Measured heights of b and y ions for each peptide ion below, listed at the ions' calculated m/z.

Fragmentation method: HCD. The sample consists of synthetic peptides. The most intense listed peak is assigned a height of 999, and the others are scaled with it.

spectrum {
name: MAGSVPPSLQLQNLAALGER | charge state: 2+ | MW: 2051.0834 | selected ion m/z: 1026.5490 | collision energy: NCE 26
#m/z	intensità	assegnazione
347.138	20	b4
361.183	30	y3
446.207	50	b5
474.267	10	y4
545.304	10	y5
616.341	10	y6
803.949	999	y15(2+)
840.428	10	b9
843.468	10	y8
853.483	30	y16(2+)
925.510	10	y18(2+)
971.527	20	y9
1084.611	10	y10
1212.670	20	y11
1509.838	20	y14
1606.891	140	y15
}

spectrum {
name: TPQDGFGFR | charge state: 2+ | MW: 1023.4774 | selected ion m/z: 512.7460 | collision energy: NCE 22
#m/z	intensità	assegnazione
175.119	30	y1
199.108	130	b2
322.187	20	y2
327.166	20	b3
379.209	100	y3
413.696	240	y7(2+)
442.193	70	b4
462.222	999	y8(2+)
499.215	10	b5
526.277	30	y4
583.299	110	y5
646.283	10	b6
698.326	140	y6
826.384	150	y7
923.437	20	y8
}

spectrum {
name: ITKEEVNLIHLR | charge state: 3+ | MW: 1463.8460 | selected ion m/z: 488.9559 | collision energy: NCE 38
#m/z	intensità	assegnazione
175.119	430	y1
213.135	160	y3(2+)
215.139	70	b2
269.677	50	y4(2+)
288.203	230	y2
326.219	20	y5(2+)
343.234	20	b3
383.240	30	y6(2+)
425.262	999	y3
432.774	40	y7(2+)
472.277	50	b4
497.296	20	y8(2+)
538.346	589	y4
561.817	40	y9(2+)
601.319	80	b5
625.864	100	y10(2+)
651.430	250	y5
676.388	30	y11(2+)
700.388	50	b6
765.473	360	y6
814.430	110	b7
864.541	180	y7
927.515	40	b8
993.584	200	y8
1122.627	240	y9
}

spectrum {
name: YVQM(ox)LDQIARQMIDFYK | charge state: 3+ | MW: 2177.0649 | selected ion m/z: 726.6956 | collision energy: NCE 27
#m/z	intensità	assegnazione
147.113	119	y1
263.139	309	b2
310.176	83	y2
391.198	155	b3
457.245	178	y3
538.233	59	b4
550.781	59	y8(2+)
572.271	48	y4
586.300	155	y9(2+)
642.842	83	y10(2+)
651.317	24	b5
681.845	24	b11(2+)
685.356	48	y5
706.871	178	y11(2+)
764.385	357	y12(2+)
820.927	369	y13(2+)
861.421	59	b14(2+)
894.445	452	y14(2+)
958.474	999	y15(2+)
1008.008	143	y16(2+)
}

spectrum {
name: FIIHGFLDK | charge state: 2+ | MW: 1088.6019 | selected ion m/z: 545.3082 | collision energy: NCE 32
#m/z	intensità	assegnazione
147.113	320	y1
261.160	849	b2
262.140	270	y2
358.690	589	y6(2+)
374.244	40	b3
375.224	100	y3
415.232	649	y7(2+)
471.774	190	y8(2+)
511.303	110	b4
522.292	110	y4
568.324	170	b5
579.314	749	y5
715.393	110	b6
716.373	949	y6
828.477	70	b7
829.457	999	y7
942.541	70	y8
943.504	140	b8
}

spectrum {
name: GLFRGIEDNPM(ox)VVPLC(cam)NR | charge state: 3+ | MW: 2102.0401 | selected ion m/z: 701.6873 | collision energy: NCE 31
#m/z	intensità	assegnazione
175.119	20	y1
330.168	130	y5(2+)
379.703	20	y6(2+)
449.193	50	y3
474.282	20	b4
501.754	50	b9(2+)
550.280	100	b10(2+)
551.281	180	y9(2+)
562.277	40	y4
623.798	90	b11(2+)
644.388	30	b6
659.329	999	y5
673.332	30	b12(2+)
758.398	270	y6
773.430	50	b7
857.466	210	y7
888.457	110	b8
1002.500	450	b9
1004.502	110	y8
1101.554	20	y9
1246.589	30	b11
}

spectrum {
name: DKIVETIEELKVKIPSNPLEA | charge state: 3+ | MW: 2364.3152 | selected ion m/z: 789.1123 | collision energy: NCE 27
#m/z	intensità	assegnazione
219.098	100	y2
244.129	999	b2
357.213	399	b3
429.234	500	y4
686.372	200	b6
699.398	200	b12(2+)
727.362	699	y7
819.987	500	b14(2+)
955.528	300	y17(2+)
968.541	300	y9
969.051	699	b17(2+)
1005.062	799	y18(2+)
1057.541	200	b9
1061.604	899	y19(2+)
1074.120	500	b19(2+)
}

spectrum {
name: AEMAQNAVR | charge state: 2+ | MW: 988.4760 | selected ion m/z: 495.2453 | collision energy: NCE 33
#m/z	intensità	assegnazione
175.119	150	y1
201.087	579	b2
274.187	60	y2
329.685	20	y6(2+)
332.127	110	b3
345.224	100	y3
395.205	50	y7(2+)
459.267	320	y4
587.326	539	y5
658.363	959	y6
789.404	999	y7
918.446	20	y8
}

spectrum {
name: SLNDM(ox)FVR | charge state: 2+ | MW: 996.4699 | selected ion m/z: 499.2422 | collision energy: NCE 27
#m/z	intensità	assegnazione
175.119	170	y1
201.123	370	b2
274.187	60	y2
315.166	20	b3
342.163	20	y5(2+)
399.184	150	y6(2+)
421.256	110	y3
430.193	20	b4
455.726	70	y7(2+)
568.291	120	y4
683.318	250	y5
797.361	999	y6
}

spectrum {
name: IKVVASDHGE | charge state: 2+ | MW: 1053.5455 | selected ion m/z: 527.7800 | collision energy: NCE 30
#m/z	intensità	assegnazione
148.060	20	y1
205.082	20	y2
242.186	370	b2
341.255	210	b3
342.141	110	y3
425.743	30	b8(2+)
440.323	50	b4
454.253	30	b9(2+)
457.168	40	y4
471.238	370	y9(2+)
511.360	20	b5
544.200	120	y5
615.237	290	y6
713.419	20	b7
714.305	519	y7
813.374	999	y8
850.478	20	b8
941.469	40	y9
}